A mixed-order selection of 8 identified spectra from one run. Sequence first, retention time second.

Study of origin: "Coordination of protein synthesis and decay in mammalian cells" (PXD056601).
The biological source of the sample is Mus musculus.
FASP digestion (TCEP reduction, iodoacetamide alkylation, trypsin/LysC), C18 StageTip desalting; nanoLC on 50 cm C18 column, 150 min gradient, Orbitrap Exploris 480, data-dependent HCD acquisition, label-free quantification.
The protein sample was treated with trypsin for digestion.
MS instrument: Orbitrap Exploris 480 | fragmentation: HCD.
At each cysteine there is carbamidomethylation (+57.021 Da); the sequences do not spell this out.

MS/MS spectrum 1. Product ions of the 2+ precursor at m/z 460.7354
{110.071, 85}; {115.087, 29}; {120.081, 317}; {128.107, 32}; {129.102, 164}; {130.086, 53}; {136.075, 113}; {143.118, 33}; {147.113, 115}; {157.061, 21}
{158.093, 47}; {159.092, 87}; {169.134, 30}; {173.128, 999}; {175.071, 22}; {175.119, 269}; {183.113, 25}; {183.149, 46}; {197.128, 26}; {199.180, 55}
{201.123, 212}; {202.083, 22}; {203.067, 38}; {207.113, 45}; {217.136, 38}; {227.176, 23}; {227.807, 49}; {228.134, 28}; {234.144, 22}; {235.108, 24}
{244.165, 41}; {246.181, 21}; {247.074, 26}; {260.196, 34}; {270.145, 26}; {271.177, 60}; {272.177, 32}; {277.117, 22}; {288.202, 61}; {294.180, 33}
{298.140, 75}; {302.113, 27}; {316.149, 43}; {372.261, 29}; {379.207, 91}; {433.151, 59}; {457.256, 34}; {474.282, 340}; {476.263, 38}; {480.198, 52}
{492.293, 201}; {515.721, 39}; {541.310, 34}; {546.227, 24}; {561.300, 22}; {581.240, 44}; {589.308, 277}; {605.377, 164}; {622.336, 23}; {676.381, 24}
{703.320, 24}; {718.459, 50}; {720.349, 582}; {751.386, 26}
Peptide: SLMDWIR
Confidence in the match: almost certain
Peaks accounted for: y1 (175.119) | y2 (288.202) | y3 (474.282) | y4 (589.308) | y5 (720.349) | b2 (201.123) | y1-NH3 (158.093) | y2-NH3 (271.177) | y3-NH3 (457.256) | y5-NH3 (703.320) | b2-H2O (183.113) | a2 (173.128) | internal MD (247.074) | internal DW (302.113) | internal MDW (433.151) | Imm-W (159.092)
Elution time: 112.1 minutes

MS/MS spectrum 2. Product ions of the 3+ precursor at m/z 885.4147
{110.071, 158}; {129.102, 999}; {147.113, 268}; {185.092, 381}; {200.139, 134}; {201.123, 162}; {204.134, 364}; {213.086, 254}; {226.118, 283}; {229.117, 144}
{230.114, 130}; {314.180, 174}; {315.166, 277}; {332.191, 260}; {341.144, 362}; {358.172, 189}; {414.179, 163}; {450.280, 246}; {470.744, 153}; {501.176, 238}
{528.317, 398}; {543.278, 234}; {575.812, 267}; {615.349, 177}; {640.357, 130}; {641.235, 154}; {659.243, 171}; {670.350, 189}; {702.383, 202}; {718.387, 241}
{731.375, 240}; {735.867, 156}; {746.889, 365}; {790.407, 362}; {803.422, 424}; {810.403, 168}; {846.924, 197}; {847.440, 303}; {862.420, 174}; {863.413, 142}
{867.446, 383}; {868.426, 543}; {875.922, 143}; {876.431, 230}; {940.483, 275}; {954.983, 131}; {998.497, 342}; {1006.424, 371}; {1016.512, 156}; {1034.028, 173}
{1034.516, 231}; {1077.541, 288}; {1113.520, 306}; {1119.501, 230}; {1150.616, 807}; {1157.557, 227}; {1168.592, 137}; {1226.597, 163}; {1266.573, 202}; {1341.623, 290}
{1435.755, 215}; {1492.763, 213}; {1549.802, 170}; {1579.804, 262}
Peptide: DPQCSASSELSGPSTPLHTSSPVQGK
Confidence in the match: almost certain
Peaks accounted for: y1 (147.113) | y2 (204.134) | y3 (332.191) | y5 (528.317) | y6 (615.349) | y7 (702.383) | y8 (803.422) | y9 (940.483) | y9^2+ (470.744) | y11 (1150.616) | y11^2+ (575.812) | y14 (1435.755) | y14^2+ (718.387) | y15 (1492.763) | y15^2+ (746.889) | y16 (1579.804) | y16^2+ (790.407) | y19^2+ (954.983) | y20^2+ (998.497) | y21^2+ (1034.028) | y22^2+ (1077.541) | y23^2+ (1157.557) | b2 (213.086) | b3 (341.144) | b4 (501.176) | b6 (659.243) | y1-H2O (129.102) | y3-H2O (314.180) | y3-NH3 (315.166) | b6-H2O (641.235) | a2 (185.092) | internal LS (201.123) | internal PQ (226.118) | Imm-H (110.071)
Likely co-fragmented peptide: DLAKDITSDTSGDFRK (2+, m/z 884.94): b2 (229.117) | y3 (450.280) | b5 (543.278) | y7 (810.403) | y10 (1113.520) | y11 (1226.597) | y12 (1341.623)
Elution time: 75.4 minutes

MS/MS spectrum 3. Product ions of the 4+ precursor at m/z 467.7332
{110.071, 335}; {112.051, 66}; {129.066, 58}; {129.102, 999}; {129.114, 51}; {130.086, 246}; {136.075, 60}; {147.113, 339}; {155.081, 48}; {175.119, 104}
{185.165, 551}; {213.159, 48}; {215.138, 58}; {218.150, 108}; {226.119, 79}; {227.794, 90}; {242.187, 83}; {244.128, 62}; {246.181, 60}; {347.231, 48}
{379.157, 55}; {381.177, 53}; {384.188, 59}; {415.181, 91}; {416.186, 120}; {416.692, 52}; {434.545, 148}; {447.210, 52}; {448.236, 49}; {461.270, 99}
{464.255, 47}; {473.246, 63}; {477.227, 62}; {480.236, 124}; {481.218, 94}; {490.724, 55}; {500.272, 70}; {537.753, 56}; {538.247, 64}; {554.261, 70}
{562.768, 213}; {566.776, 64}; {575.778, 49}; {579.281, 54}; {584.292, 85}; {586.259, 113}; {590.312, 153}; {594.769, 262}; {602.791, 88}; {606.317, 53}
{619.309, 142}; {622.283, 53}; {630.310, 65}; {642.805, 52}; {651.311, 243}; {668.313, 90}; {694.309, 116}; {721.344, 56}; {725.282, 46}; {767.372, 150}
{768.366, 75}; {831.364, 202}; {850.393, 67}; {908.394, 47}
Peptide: IKEEPGQHSSGQENTVK
Confidence in the match: almost certain
Peaks accounted for: y1 (147.113) | y2 (246.181) | y3 (347.231) | y4 (461.270) | y5 (590.312) | b2 (242.187) | b4 (500.272) | b11^2+ (575.778) | b11^3+ (384.188) | y1-H2O (129.102) | y1-NH3 (130.086) | b11-H2O^2+ (566.776) | Imm-H (110.071)
Likely co-fragmented peptide: VINDKHDDVM[+15.9949]AK (3+, m/z 467.57): b2 (213.159) | y2 (218.150) | y4 (464.255) | y5 (579.281) | y6 (694.309) | y7 (831.364)
Elution time: 35.9 minutes

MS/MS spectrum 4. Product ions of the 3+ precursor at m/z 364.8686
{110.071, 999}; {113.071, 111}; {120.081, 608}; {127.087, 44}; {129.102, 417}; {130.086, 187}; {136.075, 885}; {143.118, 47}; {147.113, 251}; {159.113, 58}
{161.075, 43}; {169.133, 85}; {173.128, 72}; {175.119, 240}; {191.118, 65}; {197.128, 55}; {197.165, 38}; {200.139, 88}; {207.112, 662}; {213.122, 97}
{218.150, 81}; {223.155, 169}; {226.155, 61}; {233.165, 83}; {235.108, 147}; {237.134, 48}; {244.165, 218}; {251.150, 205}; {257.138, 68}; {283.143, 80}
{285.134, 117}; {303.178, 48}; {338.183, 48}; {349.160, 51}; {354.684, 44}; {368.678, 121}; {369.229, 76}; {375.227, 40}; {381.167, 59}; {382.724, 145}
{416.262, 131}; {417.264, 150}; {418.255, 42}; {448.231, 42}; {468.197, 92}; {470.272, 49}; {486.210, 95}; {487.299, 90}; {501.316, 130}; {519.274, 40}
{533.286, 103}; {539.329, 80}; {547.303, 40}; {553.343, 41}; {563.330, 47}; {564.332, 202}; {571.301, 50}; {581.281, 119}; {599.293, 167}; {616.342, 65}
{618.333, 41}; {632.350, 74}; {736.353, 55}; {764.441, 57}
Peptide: HFNSLHIPK
Confidence in the match: almost certain
Peaks accounted for: y1 (147.113) | y2 (244.165) | b2 (285.134) | b4 (486.210) | b5 (599.293) | b6 (736.353) | b6^2+ (368.678) | y1-H2O (129.102) | y1-NH3 (130.086) | y2-H2O (226.155) | b3-H2O (381.167) | b4-H2O (468.197) | b5-H2O (581.281) | a2 (257.138) | a5 (571.301) | internal SLH (338.183) | Imm-H (110.071) | Imm-F (120.081)
Elution time: 56.9 minutes

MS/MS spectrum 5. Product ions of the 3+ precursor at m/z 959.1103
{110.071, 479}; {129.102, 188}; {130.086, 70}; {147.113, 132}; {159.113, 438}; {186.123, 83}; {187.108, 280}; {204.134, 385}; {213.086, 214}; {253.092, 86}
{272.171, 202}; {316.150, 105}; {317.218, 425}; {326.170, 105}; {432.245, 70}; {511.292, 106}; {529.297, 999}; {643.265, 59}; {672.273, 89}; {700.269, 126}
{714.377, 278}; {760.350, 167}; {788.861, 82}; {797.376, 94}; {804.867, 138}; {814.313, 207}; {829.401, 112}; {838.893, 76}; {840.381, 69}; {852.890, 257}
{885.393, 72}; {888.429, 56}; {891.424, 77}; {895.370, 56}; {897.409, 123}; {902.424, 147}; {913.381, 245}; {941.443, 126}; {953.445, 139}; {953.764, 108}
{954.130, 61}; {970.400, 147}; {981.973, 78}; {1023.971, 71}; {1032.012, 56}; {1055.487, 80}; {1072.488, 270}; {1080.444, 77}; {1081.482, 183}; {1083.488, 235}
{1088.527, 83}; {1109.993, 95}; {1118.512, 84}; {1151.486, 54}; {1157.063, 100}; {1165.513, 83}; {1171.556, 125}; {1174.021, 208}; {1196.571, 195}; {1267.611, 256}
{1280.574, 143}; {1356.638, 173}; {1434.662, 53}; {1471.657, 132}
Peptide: SVESCHNVGLLAHDGQVNEDGQPDLGK
Confidence in the match: almost certain
Peaks accounted for: y1 (147.113) | y2 (204.134) | y3 (317.218) | y3^2+ (159.113) | y4 (432.245) | y5 (529.297) | y7 (714.377) | y8 (829.401) | y10 (1072.488) | y11 (1171.556) | y13 (1356.638) | y14 (1471.657) | y15^2+ (804.867) | y16^2+ (840.381) | y19^2+ (981.973) | y21^2+ (1088.527) | y22^2+ (1157.063) | b2 (187.108) | b3 (316.150) | b6 (700.269) | b7 (814.313) | b8 (913.381) | b9 (970.400) | b10 (1083.488) | b11 (1196.571) | b12 (1267.611) | b14^2+ (760.350) | b15^2+ (788.861) | b16^2+ (852.890) | b17^2+ (902.424) | b19^2+ (1023.971) | b20^2+ (1081.482) | b21^2+ (1109.993) | b22^2+ (1174.021) | y1-H2O (129.102) | y1-NH3 (130.086) | y2-H2O (186.123) | b8-H2O (895.370) | b22-NH3^2+ (1165.513) | a6 (672.273) | a8 (885.393) | a10 (1055.487) | p-NH3^3+ (953.445) | internal PD (213.086) | internal HD (253.092) | internal PDL (326.170) | Imm-H (110.071)
Elution time: 73.9 minutes

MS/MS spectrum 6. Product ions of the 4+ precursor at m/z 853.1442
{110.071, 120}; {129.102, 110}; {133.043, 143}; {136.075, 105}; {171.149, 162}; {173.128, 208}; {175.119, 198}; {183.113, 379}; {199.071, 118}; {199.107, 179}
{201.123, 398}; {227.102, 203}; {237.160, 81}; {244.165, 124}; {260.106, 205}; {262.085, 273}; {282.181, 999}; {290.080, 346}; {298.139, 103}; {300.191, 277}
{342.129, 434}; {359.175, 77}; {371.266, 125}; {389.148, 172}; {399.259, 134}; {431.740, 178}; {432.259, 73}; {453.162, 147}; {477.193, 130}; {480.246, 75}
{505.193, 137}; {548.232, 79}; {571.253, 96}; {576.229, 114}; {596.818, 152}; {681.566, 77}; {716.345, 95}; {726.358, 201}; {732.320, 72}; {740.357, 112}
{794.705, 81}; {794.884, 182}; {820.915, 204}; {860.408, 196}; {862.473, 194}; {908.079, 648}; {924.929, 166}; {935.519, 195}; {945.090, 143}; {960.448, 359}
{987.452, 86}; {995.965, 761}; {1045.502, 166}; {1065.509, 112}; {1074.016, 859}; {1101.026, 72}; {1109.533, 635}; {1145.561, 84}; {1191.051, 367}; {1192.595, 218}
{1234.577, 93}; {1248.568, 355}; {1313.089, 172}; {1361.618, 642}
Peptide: VTVVCEPEDYAGVAAEMHGSDSKDTSLETRR
Confidence in the match: almost certain
Peaks accounted for: y1 (175.119) | y7 (862.473) | y7^2+ (431.740) | y10^2+ (596.818) | y13^2+ (726.358) | y14^2+ (794.884) | y15^2+ (860.408) | y16^2+ (924.929) | y17^2+ (960.448) | y18^2+ (995.965) | y19^2+ (1045.502) | y20^2+ (1074.016) | y20^3+ (716.345) | y21^2+ (1109.533) | y22^2+ (1191.051) | y23^2+ (1248.568) | y24^2+ (1313.089) | y25^2+ (1361.618) | y25^3+ (908.079) | b2 (201.123) | b3 (300.191) | b4 (399.259) | y8-H2O^2+ (480.246) | y18-NH3^2+ (987.452) | y20-NH3^2+ (1065.509) | y21-NH3^2+ (1101.026) | b2-H2O (183.113) | b3-H2O (282.181) | a2 (173.128) | a4 (371.266) | internal EP-CO (199.107) | internal EP (227.102) | internal VC (260.106) | internal CE-CO (262.085) | internal CE (290.080) | internal PED (342.129) | internal VVC (359.175) | internal VCE (389.148) | internal PEDY (505.193) | internal PEDYA (576.229) | Imm-H (110.071) | Imm-C(cam) (133.043) | Imm-Y (136.075)
Elution time: 83.4 minutes

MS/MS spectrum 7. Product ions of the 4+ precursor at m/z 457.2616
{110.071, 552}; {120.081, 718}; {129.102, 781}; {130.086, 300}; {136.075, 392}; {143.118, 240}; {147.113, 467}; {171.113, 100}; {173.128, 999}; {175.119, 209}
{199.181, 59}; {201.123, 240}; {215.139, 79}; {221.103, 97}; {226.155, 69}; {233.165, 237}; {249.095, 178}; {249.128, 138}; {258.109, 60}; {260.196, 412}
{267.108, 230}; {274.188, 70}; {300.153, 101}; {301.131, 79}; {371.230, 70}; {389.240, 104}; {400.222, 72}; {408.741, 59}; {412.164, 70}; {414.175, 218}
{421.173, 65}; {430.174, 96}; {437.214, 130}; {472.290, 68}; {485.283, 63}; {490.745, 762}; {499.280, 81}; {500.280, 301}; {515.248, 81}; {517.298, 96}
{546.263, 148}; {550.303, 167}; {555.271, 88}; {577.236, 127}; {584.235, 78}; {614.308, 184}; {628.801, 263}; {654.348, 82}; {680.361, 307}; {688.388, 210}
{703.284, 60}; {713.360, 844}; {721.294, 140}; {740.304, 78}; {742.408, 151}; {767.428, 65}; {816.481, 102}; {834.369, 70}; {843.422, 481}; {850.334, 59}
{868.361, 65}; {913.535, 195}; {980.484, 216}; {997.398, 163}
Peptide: VKGDVDVTVPKLEGELK
Confidence in the match: almost certain
Peaks accounted for: y1 (147.113) | y2 (260.196) | y3 (389.240) | y6 (688.388) | y7 (816.481) | y7^2+ (408.741) | y8 (913.535) | b4 (400.222) | b5 (499.280) | b6 (614.308) | y1-H2O (129.102) | y1-NH3 (130.086) | y3-H2O (371.230)
Elution time: 82.5 minutes

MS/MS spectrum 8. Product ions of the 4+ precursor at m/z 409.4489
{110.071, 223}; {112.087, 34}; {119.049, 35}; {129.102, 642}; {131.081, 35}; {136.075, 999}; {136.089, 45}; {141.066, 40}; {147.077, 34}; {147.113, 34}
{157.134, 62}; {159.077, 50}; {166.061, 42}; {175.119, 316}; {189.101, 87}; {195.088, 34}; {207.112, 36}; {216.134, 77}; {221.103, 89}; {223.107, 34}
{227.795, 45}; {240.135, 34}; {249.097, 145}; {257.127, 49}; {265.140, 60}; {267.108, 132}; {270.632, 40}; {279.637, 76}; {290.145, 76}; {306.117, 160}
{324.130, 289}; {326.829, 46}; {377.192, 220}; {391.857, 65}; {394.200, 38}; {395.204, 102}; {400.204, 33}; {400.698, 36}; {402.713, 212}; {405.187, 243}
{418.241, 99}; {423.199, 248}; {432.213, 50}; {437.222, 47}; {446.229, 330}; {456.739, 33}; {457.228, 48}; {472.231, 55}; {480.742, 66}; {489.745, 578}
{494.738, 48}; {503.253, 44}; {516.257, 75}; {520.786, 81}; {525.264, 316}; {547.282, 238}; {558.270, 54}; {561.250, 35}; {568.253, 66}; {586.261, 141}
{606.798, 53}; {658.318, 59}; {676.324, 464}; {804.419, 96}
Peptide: EHGVYASSKEEKDR
Confidence in the match: almost certain
Peaks accounted for: y1 (175.119) | y2 (290.145) | y3 (418.241) | y4 (547.282) | y5 (676.324) | y6 (804.419) | y6^2+ (402.713) | y7^2+ (446.229) | y8^2+ (489.745) | y8^3+ (326.829) | y9^2+ (525.264) | y10^2+ (606.798) | b2 (267.108) | b3 (324.130) | b4 (423.199) | b5 (586.261) | y4-H2O^2+ (265.140) | y5-H2O (658.318) | y6-NH3^2+ (394.200) | y7-H2O^2+ (437.222) | y8-H2O^2+ (480.742) | y9-H2O^2+ (516.257) | b2-H2O (249.097) | b3-H2O (306.117) | b5-H2O (568.253) | a4 (395.204) | a5 (558.270) | internal AS-CO (131.081) | internal AS-H2O (141.066) | internal AS (159.077) | internal HG (195.088) | internal SK (216.134) | Imm-H (110.071) | Imm-R-NH3 (112.087) | Imm-Y (136.075)
Elution time: 32.3 minutes